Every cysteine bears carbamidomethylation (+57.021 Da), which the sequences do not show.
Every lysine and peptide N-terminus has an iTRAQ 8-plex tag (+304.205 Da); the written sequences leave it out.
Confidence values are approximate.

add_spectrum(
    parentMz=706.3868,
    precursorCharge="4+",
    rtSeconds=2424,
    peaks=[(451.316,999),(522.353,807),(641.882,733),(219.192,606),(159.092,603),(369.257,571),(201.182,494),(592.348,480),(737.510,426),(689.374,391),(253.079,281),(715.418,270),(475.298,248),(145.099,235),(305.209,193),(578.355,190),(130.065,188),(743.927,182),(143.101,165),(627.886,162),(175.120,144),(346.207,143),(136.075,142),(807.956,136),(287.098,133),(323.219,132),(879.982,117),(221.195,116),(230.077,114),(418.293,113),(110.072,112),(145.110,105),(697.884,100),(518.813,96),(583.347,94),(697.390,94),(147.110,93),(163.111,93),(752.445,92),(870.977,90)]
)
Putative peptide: KPDSFVFGQSGAGNNWAK (99%)
PTMs: only the fixed ones; Chemical formula: C107[13C]21H196N33[15N]3O35; Matched intensity: 59%; Neutral mass: 2821.518 Da; Order not shown by the fragments: P2-D3, S10-G11, A12-W16
Matched peaks: y1 +K at 451.316; y2 +A at 522.353; b1 +K at 737.510; b1++ at 369.257; b3++ +PD at 475.298; b4++ +S at 518.813; b5++ +F at 592.348; b6++ +V at 641.882; b7++ +F at 715.418; b8++ +G at 743.927; b9++ +Q at 807.956; b11++ +SG at 879.982; y3-NH3++ at 346.207; b5-H2O++ at 583.347; b11-H2O++ at 870.977; immonium W at 159.092; cleaved tag at 305.209

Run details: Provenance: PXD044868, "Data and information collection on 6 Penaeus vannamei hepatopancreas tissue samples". In terms of species, the sample is from Penaeus vannamei. Recorded for this sample: material: hepatopancreas; treatment: white spot syndrome virus infection; time: 12 h post infection. Cleavage enzyme: trypsin. The data come from Q Exactive HF.